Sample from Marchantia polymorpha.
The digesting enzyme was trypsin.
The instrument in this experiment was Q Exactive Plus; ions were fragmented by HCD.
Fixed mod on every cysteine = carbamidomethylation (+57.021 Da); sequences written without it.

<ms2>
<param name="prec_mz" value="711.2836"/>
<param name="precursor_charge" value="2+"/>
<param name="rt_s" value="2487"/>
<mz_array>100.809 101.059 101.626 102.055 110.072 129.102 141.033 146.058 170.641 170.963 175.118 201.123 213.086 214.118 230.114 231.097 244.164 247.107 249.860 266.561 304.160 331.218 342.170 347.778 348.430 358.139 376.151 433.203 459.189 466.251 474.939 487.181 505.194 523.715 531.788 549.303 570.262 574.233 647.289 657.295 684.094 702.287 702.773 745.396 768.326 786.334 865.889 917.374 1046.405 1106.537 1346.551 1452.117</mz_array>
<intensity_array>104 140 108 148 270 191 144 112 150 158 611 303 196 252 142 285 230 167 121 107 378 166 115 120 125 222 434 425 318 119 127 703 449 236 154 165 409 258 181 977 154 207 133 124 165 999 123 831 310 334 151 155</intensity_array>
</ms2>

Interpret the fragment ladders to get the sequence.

The precursor m/z of 711.2836 at charge 2+ translates to a neutral mass of 1420.553 Da.

The y ladder begins at 19.018 (water plus a proton) and is read from the C-terminus:
y1 175.118: +156.100 = R
y2 304.160: +129.042 = E
y3 433.203: +129.043 = E
y4 570.262: +137.059 = H
y5 657.295: +87.033 = S
y6 786.334: +129.039 = E
y7 917.374: +131.040 = M
y8 1046.405: +129.031 = E
What remains between the final y ion and the whole peptide (MH+)? 375.15 = an unread stretch

Here is the b series, read from the N-terminus and starting from a proton (1.007):
b? 376.151: +375.144 = an unread stretch
b? 505.194: +129.043 = E

So far the sequence reads [375.144]EMESHEER, with masses in place of the unread parts.

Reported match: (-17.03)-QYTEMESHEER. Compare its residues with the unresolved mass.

(-17.03)-QYT accounts for the 375.144 gap (calc. 375.143).
Calculated mass 1420.557 Da; observed 1420.553 Da.

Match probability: 99%
Fragment annotation:
102.055 → imm E
110.072 → imm H
175.118 → y1
213.086 → TE-H2O internal
231.097 → TE internal
247.107 → a2
304.160 → y2
358.139 → b3-H2O
376.151 → b3
433.203 → y3
459.189 → y7++
487.181 → b4-H2O
505.194 → b4
523.715 → y8++
570.262 → y4
574.233 → y9++
657.295 → y5
702.287 → precursor-H2O++
702.773 → precursor-NH3++
768.326 → y6-H2O
786.334 → y6
917.374 → y7
1046.405 → y8